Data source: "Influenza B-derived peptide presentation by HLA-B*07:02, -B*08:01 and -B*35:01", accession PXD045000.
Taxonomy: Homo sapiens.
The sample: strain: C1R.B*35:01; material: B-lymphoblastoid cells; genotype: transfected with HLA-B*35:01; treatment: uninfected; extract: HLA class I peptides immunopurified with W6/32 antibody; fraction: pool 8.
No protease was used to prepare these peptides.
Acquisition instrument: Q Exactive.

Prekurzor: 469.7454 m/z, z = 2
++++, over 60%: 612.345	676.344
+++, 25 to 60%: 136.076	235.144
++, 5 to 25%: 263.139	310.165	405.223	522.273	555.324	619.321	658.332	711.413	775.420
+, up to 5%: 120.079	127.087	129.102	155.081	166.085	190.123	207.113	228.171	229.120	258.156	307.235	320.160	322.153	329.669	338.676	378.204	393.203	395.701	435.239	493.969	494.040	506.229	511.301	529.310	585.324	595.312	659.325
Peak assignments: internal-GP-CO = 127.087, immonium Y = 136.076, internal-GP = 155.081, a2 = 235.144, y2-CH4SO = 258.156, b2 = 263.139, y5++ = 310.165, b3 = 320.160, y2 = 322.153, y6-H2O++ = 329.669, y6++ = 338.676, y3 = 435.239, y4 = 522.273, y5-CH4SO = 555.324, y6-CH4SO = 612.345, y5 = 619.321, y6-H2O = 658.332, y6 = 676.344, y7-CH4SO = 711.413, y7 = 775.420
Possible peptides: {"YVGPSLRM[+15.9949]": "secure, 99%"}
Modified residues: oxidation on M8 | Molecular formula: C41H67N11O12S | Bond coverage: 6 of 7 | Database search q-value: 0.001 | Source protein: Cytoskeleton-associated protein 5 (CKAP5, Q14008) | Protein positions: 785-792 | Measured neutral mass: 937.476 Da | Order taken from the database: R7-M8